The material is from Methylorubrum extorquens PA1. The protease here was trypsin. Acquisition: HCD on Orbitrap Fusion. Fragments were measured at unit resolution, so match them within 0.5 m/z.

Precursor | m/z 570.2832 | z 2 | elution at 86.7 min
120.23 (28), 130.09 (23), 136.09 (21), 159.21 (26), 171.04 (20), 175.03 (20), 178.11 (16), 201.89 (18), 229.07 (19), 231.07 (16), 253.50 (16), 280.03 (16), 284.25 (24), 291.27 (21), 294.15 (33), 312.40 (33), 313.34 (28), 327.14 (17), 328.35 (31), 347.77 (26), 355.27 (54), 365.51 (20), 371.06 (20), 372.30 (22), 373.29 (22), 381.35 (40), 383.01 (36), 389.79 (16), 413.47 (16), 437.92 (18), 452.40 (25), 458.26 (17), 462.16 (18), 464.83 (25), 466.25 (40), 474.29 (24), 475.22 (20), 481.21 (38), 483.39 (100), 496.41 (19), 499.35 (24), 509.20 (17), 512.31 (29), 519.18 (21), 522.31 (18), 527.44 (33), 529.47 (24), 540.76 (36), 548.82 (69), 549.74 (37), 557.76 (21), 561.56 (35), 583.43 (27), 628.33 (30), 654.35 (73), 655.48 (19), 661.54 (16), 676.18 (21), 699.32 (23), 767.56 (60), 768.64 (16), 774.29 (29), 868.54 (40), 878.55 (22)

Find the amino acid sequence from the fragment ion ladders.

The precursor ion (m/z 570.2832, charge 2+) has a neutral mass of 1138.552 Da.

From a start of water plus a proton (19.018), the y ions read from the C-terminal end:
y 381.35: +362.33 = a gap of unknown composition
y 512.31: +130.96 = M
y 583.43: +71.12 = A
y 654.35: +70.92 = A
y 767.56: +113.21 = L/I
y 868.54: +100.98 = T
The last y ion falls 271.02 short of MH+, which corresponds to a gap consistent with D + R

For the b series, read from the N-terminus and start from a proton (1.007):
b 175.03: +174.02 = maybe S + S
b 373.29: +198.26 = a gap consistent with P + T, or V + V
b 628.33: +255.04 = a gap consistent with R + V

b 175.03 plus y 868.54 differs from the neutral mass plus two protons by 97.00 = P

So far the sequence reads (174.02 Da)PTLAAM(362.33 Da), with masses in place of the unread parts. L stands for leucine or isoleucine, which have the same mass.

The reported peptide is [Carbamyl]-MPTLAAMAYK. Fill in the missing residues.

[Carbamyl]-M weighs 174.046, for the gap of 174.02.
AYK weighs 362.195, for the gap of 362.33.
The peptide's calculated mass is 1138.551 Da.

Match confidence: high, 90%
Identified fragments:
136.09,Y immonium
175.03,b1
355.27,b3-H2O
373.29,b3
381.35,y3
458.26,a4
483.39,y9++
512.31,y4
561.56,precursor-H2O++
583.43,y5
628.33,b6
654.35,y6
655.48,y6 iso1
767.56,y7
768.64,y7 iso1
868.54,y8